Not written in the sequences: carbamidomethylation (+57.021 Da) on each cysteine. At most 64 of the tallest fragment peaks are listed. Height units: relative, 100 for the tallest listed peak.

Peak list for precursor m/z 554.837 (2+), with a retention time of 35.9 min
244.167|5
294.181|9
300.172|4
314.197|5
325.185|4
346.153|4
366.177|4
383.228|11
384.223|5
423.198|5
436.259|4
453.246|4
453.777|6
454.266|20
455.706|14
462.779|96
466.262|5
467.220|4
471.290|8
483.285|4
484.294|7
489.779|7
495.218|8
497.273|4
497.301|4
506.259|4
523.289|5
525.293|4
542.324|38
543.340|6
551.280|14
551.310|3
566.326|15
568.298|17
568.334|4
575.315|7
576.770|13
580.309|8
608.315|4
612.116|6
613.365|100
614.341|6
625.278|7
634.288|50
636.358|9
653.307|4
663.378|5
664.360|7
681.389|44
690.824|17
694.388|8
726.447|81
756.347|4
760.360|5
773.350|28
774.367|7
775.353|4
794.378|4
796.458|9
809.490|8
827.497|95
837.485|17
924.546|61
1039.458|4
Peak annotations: y2 at 244.17; y4 at 471.29; y5 at 542.32; y6 at 613.37; y7 at 726.45; y8 at 827.50; y9 at 924.55; y9++ at 462.78; b4 at 383.23; y4-NH3 at 454.27; y5-NH3 at 525.29; y8-H2O at 809.49; y9-H2O++ at 453.78; int. NLP at 325.19
Rank 1: AIPTLAANLPK (very strong)
Share of listed intensity explained: 55% | Protein: Tapemeasure protein (22, Q9B099) | Protein positions: 183-193 | Organism: Mycobacterium phage | Order taken from the database: A1-I2, N8-L9, P10-K11

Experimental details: Sample: Mycobacterium phage Bxb1. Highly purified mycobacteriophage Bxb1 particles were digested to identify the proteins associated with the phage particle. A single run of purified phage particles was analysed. Experimental condition: material: purified phage particles; extract: SDS lysate, S-trap tryptic digest. The peptides result from digestion with trypsin. Recorded on timsTOF Pro 2.